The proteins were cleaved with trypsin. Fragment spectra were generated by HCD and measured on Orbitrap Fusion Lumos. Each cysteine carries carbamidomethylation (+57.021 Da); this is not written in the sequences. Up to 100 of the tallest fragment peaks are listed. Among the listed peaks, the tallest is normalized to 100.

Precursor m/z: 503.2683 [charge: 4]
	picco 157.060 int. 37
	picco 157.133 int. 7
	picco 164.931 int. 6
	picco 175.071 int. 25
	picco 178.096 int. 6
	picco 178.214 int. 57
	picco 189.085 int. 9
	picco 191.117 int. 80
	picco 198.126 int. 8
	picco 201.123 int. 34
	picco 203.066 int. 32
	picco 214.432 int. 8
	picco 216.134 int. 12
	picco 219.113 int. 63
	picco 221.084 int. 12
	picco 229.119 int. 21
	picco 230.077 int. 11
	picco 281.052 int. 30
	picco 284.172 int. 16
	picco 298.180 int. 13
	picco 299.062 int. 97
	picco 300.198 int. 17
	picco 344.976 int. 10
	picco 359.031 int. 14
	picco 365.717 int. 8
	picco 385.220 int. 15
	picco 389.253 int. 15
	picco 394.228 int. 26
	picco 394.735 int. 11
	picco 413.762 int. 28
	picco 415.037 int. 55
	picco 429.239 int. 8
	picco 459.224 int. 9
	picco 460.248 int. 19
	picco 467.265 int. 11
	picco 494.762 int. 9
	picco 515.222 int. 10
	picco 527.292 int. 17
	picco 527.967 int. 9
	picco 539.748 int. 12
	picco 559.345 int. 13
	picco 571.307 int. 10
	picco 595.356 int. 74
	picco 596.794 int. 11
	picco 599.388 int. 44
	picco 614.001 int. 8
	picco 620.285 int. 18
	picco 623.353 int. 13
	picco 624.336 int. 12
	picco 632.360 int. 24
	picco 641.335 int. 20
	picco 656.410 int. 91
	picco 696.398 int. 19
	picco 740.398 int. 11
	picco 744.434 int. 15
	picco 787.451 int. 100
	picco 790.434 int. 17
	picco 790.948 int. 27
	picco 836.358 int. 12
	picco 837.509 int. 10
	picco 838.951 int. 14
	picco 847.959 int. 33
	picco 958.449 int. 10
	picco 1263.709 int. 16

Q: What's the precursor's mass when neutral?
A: 2009.044 Da, which is the difference m/z − 1.00728 multiplied by 4.

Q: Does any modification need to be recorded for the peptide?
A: Reportable modification: yes; a diglycine remnant of ubiquitin on K12.

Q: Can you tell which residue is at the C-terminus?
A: K = lysine.

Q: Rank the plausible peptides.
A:
* SDLDTSKPLSEK(gg)PITHK	0.99

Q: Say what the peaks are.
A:
m/z 175.07: a2
m/z 203.07: b2
m/z 284.17: y2
m/z 298.18: y5²⁺
m/z 385.22: y3
m/z 459.22: SEK(gg) internal
m/z 527.29: y8²⁺
m/z 595.36: y5
m/z 623.35: y10-H2O²⁺
m/z 632.36: y10²⁺
m/z 696.40: y11²⁺
m/z 790.43: y13²⁺
m/z 837.51: y6
m/z 838.95: y14-H2O²⁺
m/z 847.96: y14²⁺
m/z 1263.71: y10

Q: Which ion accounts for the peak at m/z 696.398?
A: What appears at m/z 696.398 is y11²⁺, namely the last 11 residues (KPLSEKPITHK), charge 2+.

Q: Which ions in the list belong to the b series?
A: b2.

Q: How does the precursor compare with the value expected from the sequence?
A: Error in ppm: +0.6 (calculated m/z 503.2680).